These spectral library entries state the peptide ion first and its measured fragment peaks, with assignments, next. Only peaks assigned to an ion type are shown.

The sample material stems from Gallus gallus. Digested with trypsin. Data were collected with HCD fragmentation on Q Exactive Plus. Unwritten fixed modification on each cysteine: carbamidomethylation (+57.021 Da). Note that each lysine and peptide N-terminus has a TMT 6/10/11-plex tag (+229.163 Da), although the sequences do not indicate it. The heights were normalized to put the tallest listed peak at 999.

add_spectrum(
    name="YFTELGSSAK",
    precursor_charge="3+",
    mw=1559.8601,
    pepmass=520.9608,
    peaks=[(102.055, 180, "imm(E)"), (117.066, 18, "int(GS-CO)"), (120.081, 100, "imm(F)"), (136.076, 86, "imm(Y)"), (141.065, 12, "int(SA-H2O)"), (143.117, 17, "int(LG-CO)"), (145.060, 39, "int(GS)"), (147.076, 41, "int(SS-CO)"), (157.061, 39, "int(SS-H2O)"), (159.076, 47, "int(SA)"), (171.113, 33, "int(LG)"), (175.071, 20, "int(SS)"), (230.170, 346, "cleaved tag"), (267.674, 15, "y(3)++"), (302.187, 33, "y(4)-H2O++"), (330.696, 53, "y(5)-H2O++"), (359.252, 12, "y(1)-NH3"), (365.236, 57, "a(1)"), (376.275, 684, "y(1)"), (393.232, 229, "b(1)"), (447.312, 534, "y(2)"), (512.308, 46, "a(2)"), (516.332, 34, "y(3)-H2O"), (534.343, 350, "y(3)"), (540.300, 222, "b(2)"), (603.364, 21, "y(4)-H2O"), (613.350, 46, "a(3)"), (621.375, 144, "y(4)"), (623.337, 226, "b(3)-H2O"), (641.348, 280, "b(3)"), (660.385, 118, "y(5)-H2O"), (678.397, 263, "y(5)"), (742.396, 189, "a(4)"), (752.375, 82, "b(4)-H2O"), (770.390, 999, "b(4)"), (773.472, 19, "y(6)-H2O"), (791.479, 21, "y(6)"), (865.467, 14, "b(5)-H2O"), (883.470, 71, "b(5)"), (940.495, 79, "b(6)"), (1009.514, 49, "b(7)-H2O")]
)
ID confidence: 99%

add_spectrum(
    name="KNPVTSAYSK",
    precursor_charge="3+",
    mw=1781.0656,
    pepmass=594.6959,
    peaks=[(136.076, 175, "imm(Y)"), (230.170, 864, "cleaved tag"), (294.217, 115, "b(1)++"), (351.239, 991, "b(2)++"), (376.276, 449, "y(1)"), (399.764, 604, "b(3)++"), (449.300, 999, "b(4)++"), (463.309, 509, "y(2)"), (490.817, 150, "b(5)-H2O++"), (499.823, 637, "b(5)++"), (534.337, 243, "b(6)-H2O++"), (543.341, 493, "b(6)++"), (569.854, 115, "b(7)-H2O++"), (578.858, 302, "b(7)++"), (587.431, 161, "b(1)"), (588.690, 153, "parent-H2O+++"), (589.024, 190, "parent-NH3+++"), (626.372, 533, "y(3)"), (660.395, 114, "b(8)++"), (697.407, 335, "y(4)"), (701.469, 214, "b(2)"), (703.909, 130, "b(9)++"), (784.442, 505, "y(5)"), (885.486, 932, "y(6)"), (1081.601, 212, "y(8)")]
)
ID confidence: 99%